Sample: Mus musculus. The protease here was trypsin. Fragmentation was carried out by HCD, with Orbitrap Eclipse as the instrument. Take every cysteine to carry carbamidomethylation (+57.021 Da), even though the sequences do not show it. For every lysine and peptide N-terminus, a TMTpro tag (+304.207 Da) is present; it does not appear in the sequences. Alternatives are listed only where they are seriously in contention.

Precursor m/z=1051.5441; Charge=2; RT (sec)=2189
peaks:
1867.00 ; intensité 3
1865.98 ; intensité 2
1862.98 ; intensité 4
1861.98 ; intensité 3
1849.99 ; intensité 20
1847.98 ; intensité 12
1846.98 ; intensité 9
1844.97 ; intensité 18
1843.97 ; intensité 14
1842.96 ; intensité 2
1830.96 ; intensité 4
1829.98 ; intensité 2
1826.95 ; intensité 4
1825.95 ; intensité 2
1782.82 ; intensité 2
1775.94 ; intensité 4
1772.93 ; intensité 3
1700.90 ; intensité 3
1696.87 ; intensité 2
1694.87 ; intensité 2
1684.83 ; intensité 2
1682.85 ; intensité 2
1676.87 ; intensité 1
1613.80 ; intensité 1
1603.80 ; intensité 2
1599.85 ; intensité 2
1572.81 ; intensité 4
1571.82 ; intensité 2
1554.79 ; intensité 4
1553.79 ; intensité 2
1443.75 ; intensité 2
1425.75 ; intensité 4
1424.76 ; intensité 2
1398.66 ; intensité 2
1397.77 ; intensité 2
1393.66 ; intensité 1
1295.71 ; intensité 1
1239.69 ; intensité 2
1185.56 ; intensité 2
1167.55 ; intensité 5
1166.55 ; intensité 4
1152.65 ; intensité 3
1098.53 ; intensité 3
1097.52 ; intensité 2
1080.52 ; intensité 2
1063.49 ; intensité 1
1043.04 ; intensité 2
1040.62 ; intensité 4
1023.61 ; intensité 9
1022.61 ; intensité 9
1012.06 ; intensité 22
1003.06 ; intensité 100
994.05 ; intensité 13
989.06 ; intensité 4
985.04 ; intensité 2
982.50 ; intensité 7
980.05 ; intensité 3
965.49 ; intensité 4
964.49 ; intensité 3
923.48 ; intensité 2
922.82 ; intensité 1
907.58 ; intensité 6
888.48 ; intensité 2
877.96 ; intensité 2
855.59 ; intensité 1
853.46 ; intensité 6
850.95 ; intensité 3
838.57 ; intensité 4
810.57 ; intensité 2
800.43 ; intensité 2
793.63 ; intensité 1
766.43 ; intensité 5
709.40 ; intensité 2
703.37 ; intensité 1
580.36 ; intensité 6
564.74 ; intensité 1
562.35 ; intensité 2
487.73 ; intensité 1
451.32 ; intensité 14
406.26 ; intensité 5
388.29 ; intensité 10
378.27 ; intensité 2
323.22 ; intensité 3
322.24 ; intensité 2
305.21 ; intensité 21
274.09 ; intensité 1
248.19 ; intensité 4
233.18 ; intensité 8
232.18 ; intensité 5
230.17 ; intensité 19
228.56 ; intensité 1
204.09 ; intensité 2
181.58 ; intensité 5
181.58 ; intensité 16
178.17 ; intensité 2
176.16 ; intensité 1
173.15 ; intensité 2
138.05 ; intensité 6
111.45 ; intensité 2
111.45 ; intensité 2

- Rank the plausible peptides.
  TKS[Phospho]DESGEEK
Probability correct: 99%

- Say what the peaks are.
  * 305.21 = intact tag
* 378.27 = a1
* 406.26 = b1
* 451.32 = y1
* 562.35 = y2-H2O
* 580.36 = y2
* 709.40 = y3
* 766.43 = y4
* 810.57 = a2
* 838.57 = b2
* 853.46 = y5
* 907.58 = b3-H3PO4
* 964.49 = y6-H2O
* 982.50 = y6
* 1022.61 = b4-H3PO4
* 1023.61 = b4-H3PO4 iso1
* 1097.52 = y7
* 1098.53 = y7 iso1
* 1166.55 = y8-H3PO4
* 1167.55 = y8-H3PO4 iso1
* 1295.71 = b7-H3PO4
* 1424.76 = b8-H3PO4
* 1425.75 = b8-H3PO4 iso1
* 1553.79 = b9-H3PO4

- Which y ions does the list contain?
  y1, y2, y3, y4, y5, y6 and y7.

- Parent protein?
  La-related protein 1 (Larp1, Q6ZQ58), residues 196 to 205.

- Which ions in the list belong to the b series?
  b1 and b2.